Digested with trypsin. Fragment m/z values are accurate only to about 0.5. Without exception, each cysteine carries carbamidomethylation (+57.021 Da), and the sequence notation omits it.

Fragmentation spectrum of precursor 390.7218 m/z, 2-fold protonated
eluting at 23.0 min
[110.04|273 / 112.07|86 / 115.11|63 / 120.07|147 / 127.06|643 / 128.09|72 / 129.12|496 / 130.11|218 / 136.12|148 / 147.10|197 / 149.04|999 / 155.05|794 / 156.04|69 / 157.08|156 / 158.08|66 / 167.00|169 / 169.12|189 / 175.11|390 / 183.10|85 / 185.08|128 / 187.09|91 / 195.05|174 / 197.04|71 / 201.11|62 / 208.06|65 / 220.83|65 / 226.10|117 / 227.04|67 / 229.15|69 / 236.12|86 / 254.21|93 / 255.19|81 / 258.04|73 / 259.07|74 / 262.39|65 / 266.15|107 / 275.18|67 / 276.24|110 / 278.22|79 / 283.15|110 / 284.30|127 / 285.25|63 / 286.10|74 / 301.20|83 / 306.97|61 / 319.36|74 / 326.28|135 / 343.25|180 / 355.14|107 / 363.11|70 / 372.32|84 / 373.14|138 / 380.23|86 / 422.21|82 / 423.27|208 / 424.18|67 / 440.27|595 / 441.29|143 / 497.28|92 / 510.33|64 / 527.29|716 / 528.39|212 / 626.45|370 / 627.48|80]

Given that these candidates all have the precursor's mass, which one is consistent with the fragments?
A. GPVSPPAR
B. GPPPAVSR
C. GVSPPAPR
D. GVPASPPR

GPVSPPAR, choice A.

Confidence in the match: 0.98
Fragment matches:
  175.11 y1 +R
  343.25 y3 +PA
  440.27 y4 +P
  220.83 y4++
  527.29 y5 +S
  626.45 y6 +V
  155.05 b2 +GP
  254.21 b3 +V
  157.08 y1-H2O
  229.15 y2-NH3
  423.27 y4-NH3
  510.33 y5-NH3
  236.12 b3-H2O
  127.06 a2
  226.10 a3
  424.18 y4-NH3 isotope
  441.29 y4 isotope
  528.39 y5 isotope
  627.48 y6 isotope